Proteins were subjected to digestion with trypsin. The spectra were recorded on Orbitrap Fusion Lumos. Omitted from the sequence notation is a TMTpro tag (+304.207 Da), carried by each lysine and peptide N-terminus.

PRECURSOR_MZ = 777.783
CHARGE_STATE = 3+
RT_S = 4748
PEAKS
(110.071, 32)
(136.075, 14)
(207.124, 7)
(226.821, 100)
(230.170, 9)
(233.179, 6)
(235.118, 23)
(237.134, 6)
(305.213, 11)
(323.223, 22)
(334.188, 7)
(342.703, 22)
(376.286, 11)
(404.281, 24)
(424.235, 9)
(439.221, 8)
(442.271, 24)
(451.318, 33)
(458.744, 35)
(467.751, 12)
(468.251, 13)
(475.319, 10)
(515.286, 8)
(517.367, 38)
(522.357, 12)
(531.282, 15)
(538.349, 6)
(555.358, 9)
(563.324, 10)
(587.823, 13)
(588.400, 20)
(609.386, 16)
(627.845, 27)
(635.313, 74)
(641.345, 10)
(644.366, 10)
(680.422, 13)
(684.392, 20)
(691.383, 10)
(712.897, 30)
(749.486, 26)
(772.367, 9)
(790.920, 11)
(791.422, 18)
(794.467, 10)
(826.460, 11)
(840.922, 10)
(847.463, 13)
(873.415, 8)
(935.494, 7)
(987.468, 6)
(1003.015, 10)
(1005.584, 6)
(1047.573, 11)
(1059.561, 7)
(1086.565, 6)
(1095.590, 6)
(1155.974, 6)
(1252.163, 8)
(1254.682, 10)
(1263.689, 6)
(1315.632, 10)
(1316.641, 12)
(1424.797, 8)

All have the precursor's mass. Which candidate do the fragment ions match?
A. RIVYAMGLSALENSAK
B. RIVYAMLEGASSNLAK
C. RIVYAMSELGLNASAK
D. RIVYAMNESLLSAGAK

RIVYAMSELGLNASAK, choice C.

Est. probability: 0.98
Annotated peaks:
- 451.318: y1
- 712.897: b10²⁺
- 627.845: b8²⁺
- 684.392: b9²⁺
- 609.386: y3
- 136.075: immonium Y
- 680.422: y4
- 522.357: y2
- 826.460: b12²⁺
- 305.213: whole tag
- 1254.682: b8
- 563.324: b7²⁺
- 794.467: y5
- 1424.797: b10